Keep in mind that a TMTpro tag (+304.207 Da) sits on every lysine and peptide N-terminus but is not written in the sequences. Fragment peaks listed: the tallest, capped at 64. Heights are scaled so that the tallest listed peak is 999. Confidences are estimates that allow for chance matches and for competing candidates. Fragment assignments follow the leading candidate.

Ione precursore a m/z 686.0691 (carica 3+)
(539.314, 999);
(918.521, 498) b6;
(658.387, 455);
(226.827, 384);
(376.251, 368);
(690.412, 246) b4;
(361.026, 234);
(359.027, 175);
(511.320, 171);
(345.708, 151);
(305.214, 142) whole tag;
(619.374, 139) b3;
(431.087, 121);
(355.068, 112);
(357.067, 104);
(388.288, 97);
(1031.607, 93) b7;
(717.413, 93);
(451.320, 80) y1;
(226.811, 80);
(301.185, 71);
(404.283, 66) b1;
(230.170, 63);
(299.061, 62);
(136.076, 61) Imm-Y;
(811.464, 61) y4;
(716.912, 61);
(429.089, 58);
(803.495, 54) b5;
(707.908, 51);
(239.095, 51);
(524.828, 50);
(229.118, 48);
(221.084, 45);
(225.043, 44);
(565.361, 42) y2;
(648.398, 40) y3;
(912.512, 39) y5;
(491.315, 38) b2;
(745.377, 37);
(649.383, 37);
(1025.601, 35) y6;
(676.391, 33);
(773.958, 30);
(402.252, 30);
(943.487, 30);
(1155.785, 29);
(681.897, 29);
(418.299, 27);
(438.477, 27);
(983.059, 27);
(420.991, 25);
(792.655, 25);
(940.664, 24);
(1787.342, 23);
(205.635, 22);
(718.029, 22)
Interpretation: VSQALDILTYT(-h2o)NK
Probability: 0.45
Alternative assignments: VSQALDILT(-h2o)YTNK (0.40)
Precursor neutral mass: 2055.185 Da

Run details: Enzymatic digestion was performed using trypsin. These spectra were measured on Orbitrap Fusion Lumos.